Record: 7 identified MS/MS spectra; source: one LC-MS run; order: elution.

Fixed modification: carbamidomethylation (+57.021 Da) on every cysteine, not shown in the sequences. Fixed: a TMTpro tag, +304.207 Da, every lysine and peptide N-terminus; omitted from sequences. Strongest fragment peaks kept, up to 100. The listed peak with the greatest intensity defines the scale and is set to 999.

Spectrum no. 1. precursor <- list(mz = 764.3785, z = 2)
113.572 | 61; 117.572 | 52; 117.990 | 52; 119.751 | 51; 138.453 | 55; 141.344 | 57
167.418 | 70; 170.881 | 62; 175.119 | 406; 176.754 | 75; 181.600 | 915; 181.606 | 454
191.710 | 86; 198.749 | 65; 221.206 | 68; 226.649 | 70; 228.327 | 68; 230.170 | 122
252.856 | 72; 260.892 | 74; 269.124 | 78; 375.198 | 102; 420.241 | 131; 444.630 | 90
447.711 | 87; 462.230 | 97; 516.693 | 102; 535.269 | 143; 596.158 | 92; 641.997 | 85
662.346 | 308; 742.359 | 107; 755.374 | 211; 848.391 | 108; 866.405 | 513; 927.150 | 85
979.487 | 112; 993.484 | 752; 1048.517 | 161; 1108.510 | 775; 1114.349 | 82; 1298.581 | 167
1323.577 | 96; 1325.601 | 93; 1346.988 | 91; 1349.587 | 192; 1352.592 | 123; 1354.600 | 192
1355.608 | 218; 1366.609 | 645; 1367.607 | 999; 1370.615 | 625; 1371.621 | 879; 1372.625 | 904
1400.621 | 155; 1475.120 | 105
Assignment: DDTTELSSAER
Confidence: very strong, 99%
Labelled peaks: 1108.510 (y10) | 993.484 (y9) | 866.405 (b5) | 175.119 (y1) | 662.346 (y6) | 755.374 (p-H2O^2) | 1048.517 (b7-H2O) | 535.269 (b2) | 420.241 (b1) | 979.487 (b6) | 848.391 (b5-H2O) | 375.198 (y3) | 462.230 (y4)

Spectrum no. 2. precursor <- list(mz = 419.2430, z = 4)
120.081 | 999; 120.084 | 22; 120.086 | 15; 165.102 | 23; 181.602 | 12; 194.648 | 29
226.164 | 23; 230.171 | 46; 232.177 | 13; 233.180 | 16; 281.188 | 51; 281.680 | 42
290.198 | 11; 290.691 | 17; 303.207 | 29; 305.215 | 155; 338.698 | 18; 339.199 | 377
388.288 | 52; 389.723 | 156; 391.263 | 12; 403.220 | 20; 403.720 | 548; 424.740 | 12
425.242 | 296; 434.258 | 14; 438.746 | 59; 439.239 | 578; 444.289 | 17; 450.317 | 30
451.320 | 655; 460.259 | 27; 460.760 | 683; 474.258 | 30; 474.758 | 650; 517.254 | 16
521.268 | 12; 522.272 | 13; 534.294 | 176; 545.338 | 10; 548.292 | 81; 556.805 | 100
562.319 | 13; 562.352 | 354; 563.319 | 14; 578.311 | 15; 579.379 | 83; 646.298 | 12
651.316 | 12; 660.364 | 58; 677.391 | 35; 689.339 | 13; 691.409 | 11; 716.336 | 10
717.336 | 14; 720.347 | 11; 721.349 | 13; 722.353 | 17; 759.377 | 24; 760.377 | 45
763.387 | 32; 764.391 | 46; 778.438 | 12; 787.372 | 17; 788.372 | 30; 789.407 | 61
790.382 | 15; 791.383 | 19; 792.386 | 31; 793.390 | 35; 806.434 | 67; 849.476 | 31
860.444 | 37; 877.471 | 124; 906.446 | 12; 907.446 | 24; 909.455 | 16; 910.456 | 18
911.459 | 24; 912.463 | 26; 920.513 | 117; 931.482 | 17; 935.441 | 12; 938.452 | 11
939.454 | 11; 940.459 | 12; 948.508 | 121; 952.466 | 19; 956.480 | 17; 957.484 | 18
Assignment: RTDEAAFQK
Confidence: very strong, 99%
Labelled peaks: 120.081 (imm F) | 451.320 (y1) | 474.758 (b6^2) | 439.239 (b5^2) | 403.720 (b4^2) | 339.199 (b3^2) | 305.215 (tag ion) | 877.471 (b5) | 948.508 (b6) | 920.513 (a6) | 556.805 (y7^2) | 579.379 (y2) | 548.292 (b7^2) | 806.434 (b4) | 789.407 (b4-NH3) | 660.364 (b3-NH3) | 860.444 (b5-NH3) | 677.391 (b3) | 849.476 (a5) | 226.164 (y1^2) | 931.482 (b6-NH3) | 778.438 (a4) | 545.338 (b2-NH3)

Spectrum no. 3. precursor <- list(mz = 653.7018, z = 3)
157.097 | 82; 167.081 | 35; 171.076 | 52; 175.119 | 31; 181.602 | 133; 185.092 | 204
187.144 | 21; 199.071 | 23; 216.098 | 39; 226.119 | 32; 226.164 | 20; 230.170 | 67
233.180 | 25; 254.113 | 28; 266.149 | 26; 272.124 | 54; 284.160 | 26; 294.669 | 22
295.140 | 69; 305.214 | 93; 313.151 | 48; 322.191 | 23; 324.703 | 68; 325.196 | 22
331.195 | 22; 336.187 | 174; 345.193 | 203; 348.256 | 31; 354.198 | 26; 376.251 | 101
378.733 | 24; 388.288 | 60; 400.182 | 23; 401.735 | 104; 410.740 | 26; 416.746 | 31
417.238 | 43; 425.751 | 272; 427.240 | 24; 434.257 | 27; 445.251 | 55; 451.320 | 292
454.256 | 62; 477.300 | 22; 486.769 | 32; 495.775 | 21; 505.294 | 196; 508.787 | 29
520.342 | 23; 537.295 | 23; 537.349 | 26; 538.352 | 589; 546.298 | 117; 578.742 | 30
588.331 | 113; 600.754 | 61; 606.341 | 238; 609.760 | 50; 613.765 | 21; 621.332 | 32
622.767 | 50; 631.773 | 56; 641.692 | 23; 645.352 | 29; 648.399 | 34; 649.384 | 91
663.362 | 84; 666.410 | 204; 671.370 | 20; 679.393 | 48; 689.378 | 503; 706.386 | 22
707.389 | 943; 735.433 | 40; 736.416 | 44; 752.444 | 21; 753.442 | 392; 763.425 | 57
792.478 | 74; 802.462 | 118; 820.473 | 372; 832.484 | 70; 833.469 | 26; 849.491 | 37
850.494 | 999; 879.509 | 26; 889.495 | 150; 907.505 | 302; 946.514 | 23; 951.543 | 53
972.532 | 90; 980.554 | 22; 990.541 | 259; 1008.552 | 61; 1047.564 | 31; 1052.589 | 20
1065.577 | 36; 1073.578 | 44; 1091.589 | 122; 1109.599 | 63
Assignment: AETTLSTTPSQSK
Confidence: very strong, 99%
Labelled peaks: 850.494 (y5) | 707.389 (b4) | 538.352 (y2) | 689.378 (b4-H2O) | 753.442 (y4) | 820.473 (b5) | 907.505 (b6) | 451.320 (y1) | 425.751 (y5^2) | 990.541 (b7-H2O) | 606.341 (b3) | 666.410 (y3) | 185.092 (internal PS) | 505.294 (b2) | 889.495 (b6-H2O) | 1091.589 (b8-H2O) | 802.462 (b5-H2O) | 588.331 (b3-H2O) | 376.251 (b1) | 305.214 (tag ion) | 649.384 (y3-NH3) | 157.097 (internal PS-CO) | 792.478 (a5) | 832.484 (y5-H2O) | 295.140 (internal PSQ-H2O) | 324.703 (y3-H2O^2) | 1109.599 (b8) | 1008.552 (b7) | 951.543 (y6) | 313.151 (internal PSQ) | 679.393 (a4) | 736.416 (y4-NH3) | 417.238 (y5-NH3^2) | 735.433 (y4-H2O) | 216.098 (internal SQ) | 167.081 (internal PS-H2O) | 648.399 (y3-H2O) | 416.746 (y5-H2O^2) | 348.256 (a1) | 879.509 (a6) | 833.469 (y5-NH3) | 400.182 (internal PSQS) | 520.342 (y2-H2O) | 325.196 (y3-NH3^2) | 980.554 (a7) | 477.300 (a2) | 1052.589 (y7) | 226.164 (y1^2)

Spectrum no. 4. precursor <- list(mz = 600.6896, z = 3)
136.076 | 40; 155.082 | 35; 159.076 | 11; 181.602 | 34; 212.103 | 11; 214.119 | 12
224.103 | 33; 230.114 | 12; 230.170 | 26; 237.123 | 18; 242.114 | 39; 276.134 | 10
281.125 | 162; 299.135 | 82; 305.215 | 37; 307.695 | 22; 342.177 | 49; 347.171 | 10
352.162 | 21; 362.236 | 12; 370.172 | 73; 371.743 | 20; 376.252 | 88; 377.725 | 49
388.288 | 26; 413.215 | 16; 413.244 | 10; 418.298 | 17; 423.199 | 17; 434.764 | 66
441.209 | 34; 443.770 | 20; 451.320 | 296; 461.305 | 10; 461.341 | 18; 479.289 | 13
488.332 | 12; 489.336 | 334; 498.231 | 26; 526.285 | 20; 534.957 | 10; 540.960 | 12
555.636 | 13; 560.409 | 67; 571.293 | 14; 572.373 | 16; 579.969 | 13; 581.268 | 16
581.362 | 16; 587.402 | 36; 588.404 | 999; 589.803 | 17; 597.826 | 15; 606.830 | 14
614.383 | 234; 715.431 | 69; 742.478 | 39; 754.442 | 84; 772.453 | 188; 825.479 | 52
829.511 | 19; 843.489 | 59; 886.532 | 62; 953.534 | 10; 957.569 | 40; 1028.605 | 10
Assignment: ALVPGSGAAGTYK
Confidence: very strong, 99%
Labelled peaks: 588.404 (b3) | 489.336 (b2) | 451.320 (y1) | 614.383 (y2) | 772.453 (y4) | 376.252 (b1) | 754.442 (y4-H2O) | 299.135 (internal PGSG) | 370.172 (internal PGSGA) | 715.431 (y3) | 560.409 (a3) | 886.532 (b7) | 843.489 (y5) | 825.479 (y5-H2O) | 377.725 (y4-H2O^2) | 136.076 (imm Y) | 957.569 (b8) | 742.478 (b5) | 242.114 (internal PGS) | 305.215 (tag ion) | 155.082 (internal PG) | 441.209 (internal PGSGAA) | 224.103 (internal PGS-H2O) | 307.695 (y2^2) | 829.511 (b6) | 461.341 (a2) | 597.826 (y10-H2O^2) | 606.830 (y10^2) | 230.114 (internal AGT) | 159.076 (internal GT) | 212.103 (internal AGT-H2O) | 953.534 (y7-H2O) | 1028.605 (b9) | 413.244 (y5-H2O^2)

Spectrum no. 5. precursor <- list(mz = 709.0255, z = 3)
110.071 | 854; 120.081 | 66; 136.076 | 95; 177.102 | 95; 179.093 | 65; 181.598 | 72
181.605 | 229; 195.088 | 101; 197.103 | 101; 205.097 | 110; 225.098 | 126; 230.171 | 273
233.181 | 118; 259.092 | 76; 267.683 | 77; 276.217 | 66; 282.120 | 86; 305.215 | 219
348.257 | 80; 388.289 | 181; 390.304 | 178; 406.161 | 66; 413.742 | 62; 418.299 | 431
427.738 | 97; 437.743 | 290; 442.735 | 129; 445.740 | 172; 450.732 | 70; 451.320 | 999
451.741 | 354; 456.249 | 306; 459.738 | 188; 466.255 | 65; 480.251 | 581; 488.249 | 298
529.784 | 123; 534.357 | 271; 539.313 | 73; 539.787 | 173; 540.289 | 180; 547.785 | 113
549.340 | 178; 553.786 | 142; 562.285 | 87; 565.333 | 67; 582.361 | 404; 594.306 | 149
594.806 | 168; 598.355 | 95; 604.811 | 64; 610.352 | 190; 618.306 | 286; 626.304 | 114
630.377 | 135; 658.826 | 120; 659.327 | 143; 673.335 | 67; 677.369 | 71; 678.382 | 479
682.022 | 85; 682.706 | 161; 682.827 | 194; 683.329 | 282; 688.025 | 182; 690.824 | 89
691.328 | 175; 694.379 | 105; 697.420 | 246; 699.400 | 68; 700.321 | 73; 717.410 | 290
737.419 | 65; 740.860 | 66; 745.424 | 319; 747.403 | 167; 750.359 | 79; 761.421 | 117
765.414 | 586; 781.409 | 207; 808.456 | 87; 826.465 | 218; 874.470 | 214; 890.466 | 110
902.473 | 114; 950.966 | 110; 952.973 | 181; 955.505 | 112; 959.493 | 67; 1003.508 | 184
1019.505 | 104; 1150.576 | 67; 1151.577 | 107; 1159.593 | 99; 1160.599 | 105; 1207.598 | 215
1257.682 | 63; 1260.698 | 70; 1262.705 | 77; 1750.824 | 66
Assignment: LMESHGFEEYM(+15.99)K
Confidence: very strong, 99%
Labelled peaks: 451.320 (y1) | 110.071 (imm H) | 765.414 (b4) | 480.251 (b6^2) | 678.382 (b3) | 418.299 (b1) | 451.741 (b5^2) | 618.306 (b8^2) | 683.329 (b9^2 isotope) | 534.357 (y2-CH4SO) | 697.420 (y3-CH4SO) | 305.215 (tag ion) | 826.465 (y4-CH4SO) | 682.827 (b9^2) | 390.304 (a1) | 549.340 (b2) | 747.403 (b4-H2O) | 553.786 (b7^2) | 442.735 (b5-H2O^2) | 761.421 (y3) | 902.473 (b5) | 955.505 (y5-CH4SO) | 890.466 (y4) | 1160.599 (y7-CH4SO isotope) | 1019.505 (y5) | 1159.593 (y7-CH4SO) | 136.076 (imm Y) | 598.355 (y2) | 282.120 (internal SHG) | 959.493 (b6) | 120.081 (imm F) | 406.161 (internal FEE) | 737.419 (a4)

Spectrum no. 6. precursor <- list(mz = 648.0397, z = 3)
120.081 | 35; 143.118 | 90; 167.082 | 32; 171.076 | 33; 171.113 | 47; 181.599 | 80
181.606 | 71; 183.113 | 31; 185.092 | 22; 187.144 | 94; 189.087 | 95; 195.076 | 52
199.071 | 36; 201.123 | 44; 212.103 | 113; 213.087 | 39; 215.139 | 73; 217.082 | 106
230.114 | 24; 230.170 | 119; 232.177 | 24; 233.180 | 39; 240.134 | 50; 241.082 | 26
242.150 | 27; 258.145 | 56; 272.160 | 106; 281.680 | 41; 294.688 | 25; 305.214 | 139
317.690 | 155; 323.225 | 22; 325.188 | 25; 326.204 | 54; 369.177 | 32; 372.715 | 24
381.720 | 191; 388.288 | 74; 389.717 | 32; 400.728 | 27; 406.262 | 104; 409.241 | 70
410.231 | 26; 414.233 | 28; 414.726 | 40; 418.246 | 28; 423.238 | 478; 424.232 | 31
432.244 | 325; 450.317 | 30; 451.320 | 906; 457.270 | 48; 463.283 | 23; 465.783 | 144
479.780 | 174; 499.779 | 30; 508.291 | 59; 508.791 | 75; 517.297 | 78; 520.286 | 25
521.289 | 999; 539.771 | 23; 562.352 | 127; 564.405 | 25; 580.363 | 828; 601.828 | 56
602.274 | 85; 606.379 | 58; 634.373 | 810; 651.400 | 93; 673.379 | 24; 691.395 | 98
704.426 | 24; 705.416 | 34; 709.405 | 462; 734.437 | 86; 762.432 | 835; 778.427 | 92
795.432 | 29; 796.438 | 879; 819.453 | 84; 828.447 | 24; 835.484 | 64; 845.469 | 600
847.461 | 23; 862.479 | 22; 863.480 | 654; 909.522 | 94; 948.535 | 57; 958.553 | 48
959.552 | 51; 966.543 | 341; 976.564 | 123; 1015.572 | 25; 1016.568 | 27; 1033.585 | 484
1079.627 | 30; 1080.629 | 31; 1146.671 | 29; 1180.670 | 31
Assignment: TDLQTLGLSEEK
Confidence: very strong, 99%
Labelled peaks: 521.289 (b2) | 451.320 (y1) | 796.438 (y4) | 762.432 (b4) | 580.363 (y2) | 634.373 (b3) | 863.480 (b5) | 845.469 (b5-H2O) | 1033.585 (b7) | 709.405 (y3) | 966.543 (y6) | 305.214 (tag ion) | 562.352 (y2-H2O) | 976.564 (b6) | 212.103 (internal QT-H2O) | 272.160 (internal TLG) | 217.082 (internal SE) | 406.262 (b1) | 691.395 (y3-H2O) | 189.087 (internal SE-CO) | 909.522 (y5) | 187.144 (internal TL-CO) | 778.427 (y4-H2O) | 143.118 (internal LG-CO) | 734.437 (a4) | 215.139 (internal TL) | 835.484 (a5) | 606.379 (a3) | 948.535 (y6-H2O) | 258.145 (internal GLS) | 959.552 (b6-H2O isotope) | 240.134 (internal GLS-H2O) | 958.553 (b6-H2O) | 171.113 (internal LG) | 201.123 (internal LS) | 281.680 (y2-H2O^2) | 199.071 (internal SE-H2O) | 389.717 (y4-H2O^2) | 1180.670 (y8) | 1080.629 (y7 isotope) | 183.113 (internal LS-H2O) | 1079.627 (y7) | 1146.671 (b8) | 1016.568 (b7-NH3) | 242.150 (internal LQ) | 1015.572 (b7-H2O) | 230.114 (internal QT)

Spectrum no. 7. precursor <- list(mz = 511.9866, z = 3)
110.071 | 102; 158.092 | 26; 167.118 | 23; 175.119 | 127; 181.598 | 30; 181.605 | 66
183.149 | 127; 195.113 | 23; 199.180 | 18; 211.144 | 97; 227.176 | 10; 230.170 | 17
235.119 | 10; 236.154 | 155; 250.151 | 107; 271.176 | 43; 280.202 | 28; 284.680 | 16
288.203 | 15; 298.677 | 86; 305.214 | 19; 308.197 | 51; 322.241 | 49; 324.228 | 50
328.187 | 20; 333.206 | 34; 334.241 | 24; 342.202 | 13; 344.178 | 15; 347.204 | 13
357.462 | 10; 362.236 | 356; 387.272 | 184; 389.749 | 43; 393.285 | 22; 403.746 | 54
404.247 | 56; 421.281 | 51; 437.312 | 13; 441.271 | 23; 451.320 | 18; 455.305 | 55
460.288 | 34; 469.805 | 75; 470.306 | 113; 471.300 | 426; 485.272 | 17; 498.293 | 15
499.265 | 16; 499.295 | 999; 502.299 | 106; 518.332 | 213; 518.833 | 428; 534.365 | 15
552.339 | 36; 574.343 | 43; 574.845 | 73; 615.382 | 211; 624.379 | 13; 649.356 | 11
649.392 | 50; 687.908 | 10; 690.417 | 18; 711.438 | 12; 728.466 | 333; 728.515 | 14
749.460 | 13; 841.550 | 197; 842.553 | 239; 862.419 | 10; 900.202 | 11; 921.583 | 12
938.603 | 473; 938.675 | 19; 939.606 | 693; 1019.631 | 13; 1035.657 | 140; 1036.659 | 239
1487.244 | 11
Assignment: GHPPLLLDVLR
Confidence: very strong, 99%
Labelled peaks: 499.295 (b2) | 938.603 (y8) | 471.300 (a2) | 362.236 (b1) | 728.466 (y6) | 518.332 (y9^2) | 615.382 (y5) | 841.550 (y7) | 387.272 (y3) | 1035.657 (y9) | 183.149 (internal PL-CO) | 175.119 (y1) | 250.151 (b2^2) | 502.299 (y4) | 110.071 (imm H) | 211.144 (internal PL) | 298.677 (b3^2) | 469.805 (y8^2) | 404.247 (b5^2 isotope) | 403.746 (b5^2) | 421.281 (y7^2) | 308.197 (y5^2) | 649.392 (internal PPLLLD) | 324.228 (internal PLL) | 271.176 (y2-NH3) | 574.343 (b8^2) | 552.339 (internal PLLLD) | 460.288 (b6^2) | 158.092 (y1-NH3) | 334.241 (a1) | 195.113 (internal PP) | 167.118 (internal PP-CO) | 441.271 (internal LLDV) | 328.187 (internal LDV) | 305.214 (tag ion) | 199.180 (internal LL-CO) | 485.272 (y4-NH3) | 534.365 (internal PPLLL) | 288.203 (y2) | 437.312 (internal PLLL) | 342.202 (internal LLD) | 347.204 (b4^2) | 921.583 (y8-NH3) | 711.438 (y6-NH3) | 235.119 (internal HP) | 227.176 (internal LL)

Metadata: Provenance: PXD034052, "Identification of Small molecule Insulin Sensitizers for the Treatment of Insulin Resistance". Organism of origin: Mus musculus. Reduction, alkylation, SP3 cleanup, trypsin/Lys-C digestion, TMTpro-16plex labelling, pooling, basic pH reverse-phase fractionation (24 fractions, 12 analysed), stage-tip desalting, LC-MS/MS on Orbitrap Eclipse. Digestion was done with trypsin. Instrument used: Orbitrap Eclipse. Fragmentation used: HCD.